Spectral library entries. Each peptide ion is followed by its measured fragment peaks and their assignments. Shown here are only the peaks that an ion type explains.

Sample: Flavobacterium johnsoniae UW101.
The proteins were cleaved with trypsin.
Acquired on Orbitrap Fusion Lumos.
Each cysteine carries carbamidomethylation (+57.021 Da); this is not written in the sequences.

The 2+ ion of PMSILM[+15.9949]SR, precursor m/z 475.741
175.118  0.07 (y1),
201.104  0.63 (a2),
229.099  0.24 (b2),
298.120  0.07 (b3-H2O),
316.131  0.10 (b3),
409.183  0.07 (y3),
458.269  0.10 (y4-CH4SO),
522.268  0.13 (y4),
571.352  0.13 (y5-CH4SO),
635.351  0.10 (y5),
658.385  1.00 (y6-CH4SO),
722.381  0.57 (y6),
789.424  0.54 (y7-CH4SO),
853.422  0.26 (y7)
Match confidence: 0.99